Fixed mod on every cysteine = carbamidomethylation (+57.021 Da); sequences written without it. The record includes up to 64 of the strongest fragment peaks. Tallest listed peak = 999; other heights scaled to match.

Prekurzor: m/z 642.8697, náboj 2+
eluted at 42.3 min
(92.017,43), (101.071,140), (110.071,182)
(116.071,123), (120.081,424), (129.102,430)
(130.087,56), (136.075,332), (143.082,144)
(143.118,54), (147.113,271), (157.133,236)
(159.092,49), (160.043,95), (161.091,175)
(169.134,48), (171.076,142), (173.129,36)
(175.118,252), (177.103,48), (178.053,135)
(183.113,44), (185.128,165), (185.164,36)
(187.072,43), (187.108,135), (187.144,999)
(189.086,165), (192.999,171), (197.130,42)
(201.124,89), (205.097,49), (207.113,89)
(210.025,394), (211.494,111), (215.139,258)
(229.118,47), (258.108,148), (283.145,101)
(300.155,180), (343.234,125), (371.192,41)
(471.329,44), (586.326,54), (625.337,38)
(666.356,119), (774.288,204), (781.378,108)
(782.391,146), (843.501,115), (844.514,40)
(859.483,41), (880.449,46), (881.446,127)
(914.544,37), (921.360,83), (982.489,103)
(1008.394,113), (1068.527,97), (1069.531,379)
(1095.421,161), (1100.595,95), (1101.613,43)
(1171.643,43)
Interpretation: IADAASWVKPVK (0.99)
Modified residues: none | Cleavages seen: 8 of 11 | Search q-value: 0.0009 | Measured neutral mass: 1283.725 Da
Peak identities: y1-H2O at 129.102, y1-NH3 at 130.087, y1 at 147.113, a2 at 157.133, imm W at 159.092, b2 at 185.128, b3 at 300.155, y3 at 343.234, b4 at 371.192, y4 at 471.329, y11++ at 586.326, y7 at 843.501, y8 at 914.544, y11 at 1171.643

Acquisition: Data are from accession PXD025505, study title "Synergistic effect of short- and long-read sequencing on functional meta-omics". The study compares short-read, long-read and hybrid metagenomic assemblies for gene and protein prediction. For one human fecal sample from a healthy volunteer, metatranscriptomic and metaproteomic data were used to check the metagenome-based protein predictions. The single metaproteomic run is searched against the predicted protein databases. Experimental condition: organism: human gut metagenome; material: feces; clinical group: healthy; extract: protein fraction from sequential DNA/RNA/protein extraction, in-gel tryptic digest. The protease here was trypsin. The measurements were made on Q Exactive HF.